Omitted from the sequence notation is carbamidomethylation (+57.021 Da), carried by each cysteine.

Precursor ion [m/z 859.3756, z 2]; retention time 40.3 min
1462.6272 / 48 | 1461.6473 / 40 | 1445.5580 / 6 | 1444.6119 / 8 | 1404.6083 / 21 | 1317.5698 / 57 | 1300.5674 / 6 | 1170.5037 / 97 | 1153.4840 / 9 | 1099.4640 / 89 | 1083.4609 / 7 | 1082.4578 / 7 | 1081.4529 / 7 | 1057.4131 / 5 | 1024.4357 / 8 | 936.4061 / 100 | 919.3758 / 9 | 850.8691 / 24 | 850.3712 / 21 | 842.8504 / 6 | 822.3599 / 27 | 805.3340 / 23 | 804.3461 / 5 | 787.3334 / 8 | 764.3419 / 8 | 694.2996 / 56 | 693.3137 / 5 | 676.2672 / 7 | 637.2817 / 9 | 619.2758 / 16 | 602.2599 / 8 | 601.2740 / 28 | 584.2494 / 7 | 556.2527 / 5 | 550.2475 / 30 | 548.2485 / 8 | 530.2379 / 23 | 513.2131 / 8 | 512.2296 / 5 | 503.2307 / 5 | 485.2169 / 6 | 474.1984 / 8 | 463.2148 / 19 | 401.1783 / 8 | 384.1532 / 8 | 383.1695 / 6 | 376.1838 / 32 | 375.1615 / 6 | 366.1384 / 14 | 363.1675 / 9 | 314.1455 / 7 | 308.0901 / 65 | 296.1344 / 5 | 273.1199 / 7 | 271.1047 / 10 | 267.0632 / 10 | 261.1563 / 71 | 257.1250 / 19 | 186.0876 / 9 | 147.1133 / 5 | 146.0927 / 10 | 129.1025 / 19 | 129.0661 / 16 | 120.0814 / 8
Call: AGQGSFAYNQGSSSN[+0.9840]NK, 95%
Modified residues: deamidation on N15
Monoisotopic mass: 1716.7340 Da
Precursor error: +1.6 ppm
Backbone bonds with an ion: 15 of 16
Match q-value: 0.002
Residues the ladder does not order: A1-G2
Annotated peaks: 120.0814 imm F; 129.0661 b2; 129.1025 y1-H2O; 147.1133 y1; 186.0876 int GQ; 257.1250 b3; 261.1563 y2; 273.1199 int QGS; 296.1344 b4-H2O; 314.1455 b4; 363.1675 int GSFA; 376.1838 y3; 383.1695 b5-H2O; 384.1532 b5-NH3; 401.1783 b5; 463.2148 y4; 530.2379 b6-H2O; 548.2485 b6; 550.2475 y5; 601.2740 b7-H2O; 602.2599 b7-NH3; 619.2758 b7; 637.2817 y6; 694.2996 y7; 764.3419 b8-H2O; 804.3461 y8-H2O; 805.3340 y8-NH3; 822.3599 y8; 850.3712 precursor-H2O(2+); 850.8691 precursor-NH3(2+); 919.3758 y9-NH3; 936.4061 y9; 1024.4357 b10; 1099.4640 y10; 1153.4840 y11-NH3; 1170.5037 y11; 1317.5698 y12; 1404.6083 y13; 1444.6119 y14-NH3

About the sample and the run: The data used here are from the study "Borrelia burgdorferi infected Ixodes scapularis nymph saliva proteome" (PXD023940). Sample details: organism: Ixodes scapularis; material: saliva. Protease: trypsin. Analysis was carried out on Q Exactive.